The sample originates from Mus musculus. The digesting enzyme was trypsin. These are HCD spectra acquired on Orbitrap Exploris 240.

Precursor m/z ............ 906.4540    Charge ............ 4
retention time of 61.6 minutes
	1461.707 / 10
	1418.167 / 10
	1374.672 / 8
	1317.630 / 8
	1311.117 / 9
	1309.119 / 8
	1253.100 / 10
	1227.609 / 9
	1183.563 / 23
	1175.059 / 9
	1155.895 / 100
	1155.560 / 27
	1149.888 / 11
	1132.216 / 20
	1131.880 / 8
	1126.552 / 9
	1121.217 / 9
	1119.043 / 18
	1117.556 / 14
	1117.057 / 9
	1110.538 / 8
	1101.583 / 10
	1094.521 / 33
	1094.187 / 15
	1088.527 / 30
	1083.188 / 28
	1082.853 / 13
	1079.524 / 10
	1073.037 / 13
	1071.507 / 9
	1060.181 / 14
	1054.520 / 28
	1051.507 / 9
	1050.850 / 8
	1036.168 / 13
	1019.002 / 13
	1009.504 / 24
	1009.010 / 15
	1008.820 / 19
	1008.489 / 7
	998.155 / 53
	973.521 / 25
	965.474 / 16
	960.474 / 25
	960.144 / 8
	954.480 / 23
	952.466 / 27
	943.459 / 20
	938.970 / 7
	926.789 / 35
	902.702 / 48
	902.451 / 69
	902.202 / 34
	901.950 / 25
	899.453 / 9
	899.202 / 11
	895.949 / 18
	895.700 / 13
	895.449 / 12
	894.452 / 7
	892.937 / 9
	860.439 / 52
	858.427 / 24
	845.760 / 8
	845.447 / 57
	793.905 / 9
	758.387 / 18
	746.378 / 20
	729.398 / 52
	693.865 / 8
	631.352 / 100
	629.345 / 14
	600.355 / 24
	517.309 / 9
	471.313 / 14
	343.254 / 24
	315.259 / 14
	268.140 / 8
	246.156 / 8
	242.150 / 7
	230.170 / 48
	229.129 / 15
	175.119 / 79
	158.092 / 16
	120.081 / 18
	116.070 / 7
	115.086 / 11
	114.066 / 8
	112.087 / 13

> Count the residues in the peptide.
It has 29 residues.

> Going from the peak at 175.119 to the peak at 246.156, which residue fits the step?
Subtraction gives 71.037, which matches the residue mass of alanine (A) (71.037).

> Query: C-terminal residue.
Arginine (R)

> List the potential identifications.
[TMT6plex]-LQEEMLQREEAESTLQSFRQDVDNASLAR - 0.99

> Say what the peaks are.
imm. R-NH3 = 112.087 | imm. F = 120.081 | y1-NH3 = 158.092 | y1 = 175.119 | y2-NH3 = 229.129 | tag ion = 230.170 | internal-LQ = 242.150 | y2 = 246.156 | a1 = 315.259 | b1 = 343.254 | b2 = 471.313 | y5 = 517.309 | b3 = 600.355 | b8^2 = 629.345 | y6 = 631.352 | b9^2 = 693.865 | b4 = 729.398 | y7 = 746.378 | b10^2 = 758.387 | b11^2 = 793.905 | y8 = 845.447 | b19^3 = 845.760 | b12^2 = 858.427 | b5 = 860.439 | b13-H2O^2 = 892.937 | b13^2 = 901.950 | prec-NH3^4 = 902.202 | y16-NH3^2 = 902.451 | b21^3 = 926.789 | b14^2 = 952.466 | y17^2 = 954.480 | y9 = 960.474 | y25^3 = 965.474 | b6 = 973.521 | b23^3 = 998.155 | y26^3 = 1008.489 | y26^3 iso1 = 1008.820 | b15^2 = 1009.010 | b15^2 iso1 = 1009.504 | y18^2 = 1019.002 | b24^3 = 1036.168 | y27^3 = 1051.507 | y19^2 = 1054.520 | y10-NH3 = 1071.507 | b16^2 = 1073.037 | y10 = 1088.527 | y28^3 = 1094.187 | y28^3 iso1 = 1094.521 | b7 = 1101.583 | y20-NH3^2 = 1110.538 | y20^2 = 1119.043 | b27^3 = 1126.552 | y21-NH3^2 = 1175.059 | y21^2 = 1183.563 | y11-NH3 = 1227.609 | y22-NH3^2 = 1253.100 | y12-NH3 = 1374.672 | y13-NH3 = 1461.707

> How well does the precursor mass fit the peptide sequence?
Theory gives m/z 906.4547; the error is then -0.7 ppm.

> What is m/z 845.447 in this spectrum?
The annotation at m/z 845.447 is y8, which stands for the last 8 residues (VDNASLAR), charge 1+.

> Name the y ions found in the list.
y1, y2, y5, y6, y7, y8, y9, y10, y17, y18, y19, y20, y21, y25, y26, y27 and y28.